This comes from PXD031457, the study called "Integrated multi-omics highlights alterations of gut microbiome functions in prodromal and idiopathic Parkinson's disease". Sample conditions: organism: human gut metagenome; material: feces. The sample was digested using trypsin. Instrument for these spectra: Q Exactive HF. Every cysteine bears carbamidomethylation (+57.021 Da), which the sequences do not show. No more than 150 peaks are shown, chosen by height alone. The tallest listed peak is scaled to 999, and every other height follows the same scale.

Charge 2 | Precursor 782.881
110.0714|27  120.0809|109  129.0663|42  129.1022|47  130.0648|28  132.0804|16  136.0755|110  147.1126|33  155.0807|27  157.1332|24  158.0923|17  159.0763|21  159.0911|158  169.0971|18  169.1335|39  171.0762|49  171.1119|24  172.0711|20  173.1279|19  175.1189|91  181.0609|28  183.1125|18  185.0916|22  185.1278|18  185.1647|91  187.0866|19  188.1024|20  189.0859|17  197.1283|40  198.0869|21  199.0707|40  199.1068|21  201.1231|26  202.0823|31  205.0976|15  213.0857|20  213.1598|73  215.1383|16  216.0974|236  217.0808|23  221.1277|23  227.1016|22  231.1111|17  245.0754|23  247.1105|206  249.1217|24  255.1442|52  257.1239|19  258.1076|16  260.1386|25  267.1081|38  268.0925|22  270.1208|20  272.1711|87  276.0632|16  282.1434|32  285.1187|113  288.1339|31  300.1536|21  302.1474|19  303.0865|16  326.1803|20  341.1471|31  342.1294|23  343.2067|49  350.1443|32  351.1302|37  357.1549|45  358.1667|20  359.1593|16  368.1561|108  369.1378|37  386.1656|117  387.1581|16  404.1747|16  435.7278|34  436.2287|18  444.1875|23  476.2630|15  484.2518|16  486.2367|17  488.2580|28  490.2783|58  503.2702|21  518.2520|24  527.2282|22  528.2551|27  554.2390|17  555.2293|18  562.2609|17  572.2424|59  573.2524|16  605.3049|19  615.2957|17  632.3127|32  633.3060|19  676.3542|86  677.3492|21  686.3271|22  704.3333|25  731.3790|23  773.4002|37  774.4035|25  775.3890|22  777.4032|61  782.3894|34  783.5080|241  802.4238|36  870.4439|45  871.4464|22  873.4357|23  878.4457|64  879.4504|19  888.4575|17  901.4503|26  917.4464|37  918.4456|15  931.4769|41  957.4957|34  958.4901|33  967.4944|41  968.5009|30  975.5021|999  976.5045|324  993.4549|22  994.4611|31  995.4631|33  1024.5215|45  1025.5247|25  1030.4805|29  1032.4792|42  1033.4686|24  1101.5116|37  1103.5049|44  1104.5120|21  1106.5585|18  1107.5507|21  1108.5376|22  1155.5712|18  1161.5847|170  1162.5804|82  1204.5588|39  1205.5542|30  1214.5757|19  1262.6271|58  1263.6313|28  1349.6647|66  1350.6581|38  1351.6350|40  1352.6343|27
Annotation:
120.08: immonium F
158.09: y1-NH3
159.09: immonium W
169.10: internal AP
171.08: internal ST-H2O
171.11: internal PT-CO
175.12: y1
188.10: a2
189.09: internal ST
198.09: b2-H2O
199.07: b2-NH3
199.11: internal PT
202.08: internal NS
216.10: b2
255.14: y2-NH3
260.14: internal TW-CO
270.12: internal TW-H2O
272.17: y2
282.14: internal PTT-H2O
285.12: b3-H2O
288.13: internal TW
300.15: internal PTT
326.18: y3-NH3
343.21: y3
386.17: b4-H2O
404.17: b4
486.24: internal TWPT
488.26: y8(2+)
490.28: y4
572.24: b5-H2O
633.31: internal PTTWF
676.35: y5
777.40: y6
878.45: y7
879.45: y7+i
957.50: y8-H2O
975.50: y8
976.50: y8+i
1161.58: y9
1162.58: y9+i
1262.63: y10
1263.63: y10+i
1349.66: y11
1350.66: y11+i
Suggested sequence: TNSTWPTTWFAPR - secure, 99%
Mods: none
Molecular formula: C73H101N19O20
Calculated mass: 1563.7470 Da
Matched intensity: 52%
Cleavages seen: 11 of 12
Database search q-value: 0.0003
Order not fixed by the main ion series: T1-N2